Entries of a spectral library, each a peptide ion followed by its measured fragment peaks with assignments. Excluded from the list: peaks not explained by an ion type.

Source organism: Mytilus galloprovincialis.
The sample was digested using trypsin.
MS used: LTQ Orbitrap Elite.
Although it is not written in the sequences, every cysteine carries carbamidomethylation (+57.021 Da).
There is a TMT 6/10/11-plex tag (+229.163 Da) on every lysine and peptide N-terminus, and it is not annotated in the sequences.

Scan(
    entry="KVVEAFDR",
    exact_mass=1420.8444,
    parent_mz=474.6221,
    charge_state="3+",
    msms={102.0546: (4, "immonium E"), 112.0863: (9, "immonium R-NH3"), 120.0804: (59, "immonium F"), 158.0919: (12, "y1-NH3"), 175.1185: (100, "y1"), 230.1694: (64, "whole tag"), 273.1183: (14, "y2-NH3"), 290.1446: (6, "y2"), 420.1849: (6, "y3-NH3"), 437.2108: (5, "y3"), 508.2500: (38, "y4"), 587.4241: (6, "b1"), 619.2807: (4, "y5-H2O"), 637.2921: (26, "y5"), 736.3587: (35, "y6"), 835.4297: (33, "y7")}
)
Conf.: high

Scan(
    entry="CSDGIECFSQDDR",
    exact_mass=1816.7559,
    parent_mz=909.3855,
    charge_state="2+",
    msms={120.0808: (13, "immonium F"), 133.0430: (7, "immonium C(cam)"), 175.1189: (48, "y1"), 230.1700: (26, "whole tag"), 290.1455: (50, "y2"), 362.2056: (13, "a1"), 449.2358: (15, "a2"), 477.2361: (9, "b2"), 592.2593: (41, "b3"), 649.2823: (20, "b4"), 734.3679: (20, "a5"), 762.3633: (28, "b5"), 891.4039: (26, "b6"), 1226.5085: (100, "y10"), 1428.5569: (17, "y12")}
)
Conf.: high

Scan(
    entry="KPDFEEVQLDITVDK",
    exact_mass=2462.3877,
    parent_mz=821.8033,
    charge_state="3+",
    msms={120.0810: (16, "immonium F"), 230.1703: (100, "whole tag"), 376.2766: (77, "y1"), 491.3051: (49, "y2"), 587.4314: (39, "b1"), 590.3708: (35, "y3"), 618.2441: (23, "internal PDFEE"), 691.4183: (57, "y4"), 799.5084: (15, "b3"), 804.5056: (33, "y5"), 919.5267: (40, "y6"), 1032.6136: (40, "y7"), 1160.6702: (23, "y8"), 1204.6624: (61, "b6"), 1303.7261: (21, "b7")}
)
Conf.: high

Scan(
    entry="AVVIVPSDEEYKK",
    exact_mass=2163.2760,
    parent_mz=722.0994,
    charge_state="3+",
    msms={230.1697: (68, "whole tag"), 273.2115: (16, "a1"), 301.2068: (33, "b1"), 372.2794: (12, "a2"), 376.2756: (16, "y1"), 400.2747: (44, "b2"), 471.3489: (10, "a3"), 499.3433: (86, "b3"), 612.4283: (61, "b4"), 711.4960: (54, "b5"), 727.3961: (9, "y8²⁺"), 733.5284: (12, "y2"), 896.5906: (14, "y3"), 1025.6282: (10, "y4"), 1154.6891: (9, "y5"), 1356.7197: (13, "y7"), 1453.7937: (100, "y8"), 1552.8481: (19, "y9")}
)
Conf.: high